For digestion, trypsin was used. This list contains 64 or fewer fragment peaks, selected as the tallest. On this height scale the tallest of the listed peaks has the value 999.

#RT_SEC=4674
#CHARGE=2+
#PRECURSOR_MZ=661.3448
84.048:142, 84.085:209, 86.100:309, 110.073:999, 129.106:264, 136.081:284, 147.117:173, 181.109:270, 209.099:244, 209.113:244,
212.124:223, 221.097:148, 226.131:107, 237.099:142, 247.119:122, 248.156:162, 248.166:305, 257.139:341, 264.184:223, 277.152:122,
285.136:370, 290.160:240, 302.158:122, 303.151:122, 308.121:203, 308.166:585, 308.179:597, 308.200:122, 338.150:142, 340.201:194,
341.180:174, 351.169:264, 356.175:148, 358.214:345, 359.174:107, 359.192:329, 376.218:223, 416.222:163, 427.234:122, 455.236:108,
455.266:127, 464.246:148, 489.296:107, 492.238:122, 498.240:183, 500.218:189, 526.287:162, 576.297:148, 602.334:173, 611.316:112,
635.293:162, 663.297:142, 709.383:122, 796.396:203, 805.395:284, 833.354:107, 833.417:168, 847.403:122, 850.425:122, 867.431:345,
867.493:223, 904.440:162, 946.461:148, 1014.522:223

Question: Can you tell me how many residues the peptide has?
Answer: 12 residues.

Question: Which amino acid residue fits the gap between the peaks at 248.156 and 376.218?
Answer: With a residue mass of 128.059, glutamine (Q) matches the gap of 128.062.

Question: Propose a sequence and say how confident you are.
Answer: VAHFASGYLQTK (confidence 0.99)

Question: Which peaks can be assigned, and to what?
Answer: {"110.073": "H immonium", "248.156": "y2", "290.160": "b3-18", "308.121": "int(SGY)", "308.166": "b3", "358.214": "y3-18", "359.192": "y3-17", "376.218": "y3", "455.236": "b4", "489.296": "y4", "526.287": "b5", "576.297": "y10^2+", "709.383": "y6", "850.425": "y8-17", "946.461": "b9", "1014.522": "y9"}

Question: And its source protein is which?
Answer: Non-peptidase homolog YmxG (ymxG, O25371, Helicobacter pylori), residues 315 to 326.

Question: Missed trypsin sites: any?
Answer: Zero.